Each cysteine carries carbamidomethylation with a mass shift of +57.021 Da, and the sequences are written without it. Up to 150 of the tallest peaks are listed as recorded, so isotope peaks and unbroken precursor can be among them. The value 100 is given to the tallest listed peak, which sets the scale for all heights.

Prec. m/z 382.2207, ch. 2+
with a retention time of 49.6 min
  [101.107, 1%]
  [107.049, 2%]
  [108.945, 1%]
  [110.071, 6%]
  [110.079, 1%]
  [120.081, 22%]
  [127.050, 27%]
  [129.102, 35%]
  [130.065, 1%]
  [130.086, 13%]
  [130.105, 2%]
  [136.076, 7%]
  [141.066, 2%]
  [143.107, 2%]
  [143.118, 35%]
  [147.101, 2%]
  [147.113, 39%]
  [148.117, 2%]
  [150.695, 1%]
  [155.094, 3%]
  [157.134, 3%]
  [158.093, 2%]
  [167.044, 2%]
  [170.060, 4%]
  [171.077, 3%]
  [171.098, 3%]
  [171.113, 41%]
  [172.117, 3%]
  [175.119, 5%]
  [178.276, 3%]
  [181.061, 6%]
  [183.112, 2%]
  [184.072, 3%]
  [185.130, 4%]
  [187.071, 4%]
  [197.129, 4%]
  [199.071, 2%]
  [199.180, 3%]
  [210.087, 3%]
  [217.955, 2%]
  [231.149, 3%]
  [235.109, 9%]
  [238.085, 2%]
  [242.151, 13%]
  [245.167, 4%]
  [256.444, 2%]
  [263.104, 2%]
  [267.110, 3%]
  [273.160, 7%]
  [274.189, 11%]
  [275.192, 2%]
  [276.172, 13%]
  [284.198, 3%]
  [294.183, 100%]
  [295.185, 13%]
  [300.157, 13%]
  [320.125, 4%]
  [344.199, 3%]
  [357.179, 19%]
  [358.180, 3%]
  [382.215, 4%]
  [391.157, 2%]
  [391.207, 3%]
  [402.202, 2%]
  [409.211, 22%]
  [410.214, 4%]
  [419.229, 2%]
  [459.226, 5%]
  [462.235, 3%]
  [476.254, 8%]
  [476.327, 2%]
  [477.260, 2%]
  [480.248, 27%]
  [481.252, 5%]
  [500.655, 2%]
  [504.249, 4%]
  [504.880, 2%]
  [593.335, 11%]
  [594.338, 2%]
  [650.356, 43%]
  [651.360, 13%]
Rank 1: LGLADFK
Conf.: 99%
Backbone bonds with an ion: 6 of 6 | Organism: Zalophus californianus | Observed mass: 762.427 Da | Order not shown by the fragments: none
Labelled peaks:
101.107 imm(K)
120.081 imm(F)
129.102 y1-H2O
130.086 y1-NH3
130.105 y1-H2O iso1
143.118 a2
147.113 y1
148.117 y1 iso1
157.134 int(LA-CO)
171.113 b2
172.117 b2 iso1
185.130 int(LA)
187.071 int(AD)
235.109 int(DF-CO)
242.151 int(GLA)
263.104 int(DF)
276.172 y2-H2O
284.198 b3
294.183 y2
295.185 y2 iso1
300.157 int(LAD)
357.179 int(GLAD)
358.180 int(GLAD) iso1
409.211 y3
410.214 y3 iso1
462.235 y4-H2O
480.248 y4
481.252 y4 iso1
593.335 y5
594.338 y5 iso1
650.356 y6
651.360 y6 iso1

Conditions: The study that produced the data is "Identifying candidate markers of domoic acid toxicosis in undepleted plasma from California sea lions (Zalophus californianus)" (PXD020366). Sampled organism(s): Zalophus californianus. Conditions of this sample: material: plasma, undepleted. Proteolysis: trypsin. MS instrument: Orbitrap Fusion Lumos.